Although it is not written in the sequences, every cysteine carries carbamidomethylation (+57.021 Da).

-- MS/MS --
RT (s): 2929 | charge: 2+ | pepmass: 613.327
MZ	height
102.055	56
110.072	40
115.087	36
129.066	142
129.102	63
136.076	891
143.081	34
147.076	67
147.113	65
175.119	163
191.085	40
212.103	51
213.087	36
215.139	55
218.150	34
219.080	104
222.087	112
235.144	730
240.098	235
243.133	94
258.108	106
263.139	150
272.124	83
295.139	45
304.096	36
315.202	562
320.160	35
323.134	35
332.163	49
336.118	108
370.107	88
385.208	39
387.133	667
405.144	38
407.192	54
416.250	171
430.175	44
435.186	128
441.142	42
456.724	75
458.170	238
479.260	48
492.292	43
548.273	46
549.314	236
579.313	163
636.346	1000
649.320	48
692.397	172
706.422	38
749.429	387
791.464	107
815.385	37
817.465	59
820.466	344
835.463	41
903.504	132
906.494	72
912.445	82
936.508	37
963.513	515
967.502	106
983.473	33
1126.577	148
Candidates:
1. VYGDVIYTPAK [high]
Modified residues: none
Calculated monoisotopic mass: 1224.6390 Da
Intensity explained: 44%
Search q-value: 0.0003
Stretches of unproven order: none
Fragment ions: 129.102 [y1-H2O+], 136.076 [imm. Y], 147.113 [y1+], 218.150 [y2+], 235.144 [a2+], 263.139 [b2+], 272.124 [int GDV], 315.202 [y3+], 320.160 [b3+], 336.118 [int YGD], 385.208 [int GDVI], 407.192 [a4+], 416.250 [y4+], 435.186 [b4+], 579.313 [y5+], 692.397 [y6+], 791.464 [y7+], 906.494 [y8+], 963.513 [y9+], 1126.577 [y10+]
Probable co-eluting peptide: EQM(ox)AISGGFIR (2+), giving 175.119 [y1+], 258.108 [b2+], 405.144 [b3+], 492.292 [y4+], 549.314 [y5+], 636.346 [y6+], 749.429 [y7+], 820.466 [y8+], 967.502 [y9+]

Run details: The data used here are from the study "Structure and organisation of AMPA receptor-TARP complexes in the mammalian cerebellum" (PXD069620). Source organism: Sus scrofa domesticus. Recorded for this sample: material: cerebellar synaptosome AMPA receptor complexes; treatment: GluA4 nanobody (Nb74) pull-down. Protease used: trypsin. Acquisition: HCD on Q Exactive Plus.